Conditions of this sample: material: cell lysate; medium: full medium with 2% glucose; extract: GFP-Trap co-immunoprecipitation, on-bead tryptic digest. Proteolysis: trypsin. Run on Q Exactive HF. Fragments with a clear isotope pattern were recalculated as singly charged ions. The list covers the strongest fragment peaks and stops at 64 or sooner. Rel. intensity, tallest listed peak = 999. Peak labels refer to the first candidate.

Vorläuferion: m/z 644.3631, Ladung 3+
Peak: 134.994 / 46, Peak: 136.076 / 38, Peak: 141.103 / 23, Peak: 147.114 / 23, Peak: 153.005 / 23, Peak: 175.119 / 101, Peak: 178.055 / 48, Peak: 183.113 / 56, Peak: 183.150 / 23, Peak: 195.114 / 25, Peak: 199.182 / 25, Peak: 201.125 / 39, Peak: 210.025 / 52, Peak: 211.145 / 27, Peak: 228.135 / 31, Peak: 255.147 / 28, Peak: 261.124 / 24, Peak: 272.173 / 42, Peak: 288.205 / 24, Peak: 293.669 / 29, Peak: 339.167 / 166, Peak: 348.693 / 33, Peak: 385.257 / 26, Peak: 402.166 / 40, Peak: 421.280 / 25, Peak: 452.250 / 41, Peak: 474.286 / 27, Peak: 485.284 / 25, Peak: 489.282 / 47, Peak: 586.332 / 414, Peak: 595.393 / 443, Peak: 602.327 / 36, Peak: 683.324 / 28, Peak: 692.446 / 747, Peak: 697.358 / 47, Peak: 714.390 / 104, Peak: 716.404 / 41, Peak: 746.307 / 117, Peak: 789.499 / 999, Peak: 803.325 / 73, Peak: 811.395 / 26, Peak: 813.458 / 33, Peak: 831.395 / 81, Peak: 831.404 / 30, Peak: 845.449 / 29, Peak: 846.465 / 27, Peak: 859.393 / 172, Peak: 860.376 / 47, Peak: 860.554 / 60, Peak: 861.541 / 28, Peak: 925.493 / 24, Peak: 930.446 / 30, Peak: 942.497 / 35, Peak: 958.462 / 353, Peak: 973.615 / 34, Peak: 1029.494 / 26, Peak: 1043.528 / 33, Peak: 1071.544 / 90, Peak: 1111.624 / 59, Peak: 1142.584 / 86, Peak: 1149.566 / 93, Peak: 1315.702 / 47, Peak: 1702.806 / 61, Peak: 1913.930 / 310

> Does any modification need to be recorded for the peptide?
No.

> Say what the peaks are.
175.12: y1 +R, 272.17: y2 +P, 385.26: y3 +I, 595.39: y5 +PI, 692.45: y6 +P, 789.50: y7 +P, 973.62: y9 +LA, 746.31: b7, 859.39: b8 +I, 958.46: b9 +V, 1071.54: b10 +L, 1142.58: b11 +A, 255.15: y2-NH3, 831.40: a8, 183.15: internal-PI-CO, 195.11: internal-PP, 211.15: internal-PI, 421.28: internal-PPII

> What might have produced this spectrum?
{"FSTTHGDIVLAPPPIIPR": 0.99}

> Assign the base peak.
The peak at m/z 789.499 is y7: the last 7 residues (PPPIIPR), charge 1+.

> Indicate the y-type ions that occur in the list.
y1, y2, y3, y5, y6, y7 and y9.

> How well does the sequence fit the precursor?
theoretical_mz=644.3632; error=-0.1 ppm.